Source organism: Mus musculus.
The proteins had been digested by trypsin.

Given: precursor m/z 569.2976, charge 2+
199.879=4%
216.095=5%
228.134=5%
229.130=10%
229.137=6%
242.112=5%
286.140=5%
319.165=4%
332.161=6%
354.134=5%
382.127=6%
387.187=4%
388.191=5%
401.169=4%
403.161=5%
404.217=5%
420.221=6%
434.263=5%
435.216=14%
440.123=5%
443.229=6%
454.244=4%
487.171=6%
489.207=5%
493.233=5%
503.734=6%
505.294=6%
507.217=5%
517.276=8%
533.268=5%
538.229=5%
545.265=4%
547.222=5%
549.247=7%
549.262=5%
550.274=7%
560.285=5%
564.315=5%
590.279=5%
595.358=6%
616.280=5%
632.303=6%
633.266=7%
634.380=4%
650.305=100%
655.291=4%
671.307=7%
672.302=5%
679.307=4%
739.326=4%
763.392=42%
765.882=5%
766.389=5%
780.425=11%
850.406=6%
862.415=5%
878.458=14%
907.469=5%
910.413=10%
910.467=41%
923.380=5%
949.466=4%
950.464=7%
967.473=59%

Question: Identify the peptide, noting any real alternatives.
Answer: [+57.0215]-LGFITNNSSK
Reliability: 85%

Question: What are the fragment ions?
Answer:
216.095  int(TN)
228.134  b2
435.216  y4
549.262  y5
560.285  precursor-H2O^2+
632.303  y6-H2O
650.305  y6
763.392  y7
910.467  y8
949.466  y9-H2O
950.464  y9-NH3
967.473  y9

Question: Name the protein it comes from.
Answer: Glycerol-3-phosphate phosphatase (Pgp, Q8CHP8), residues 63 to 72.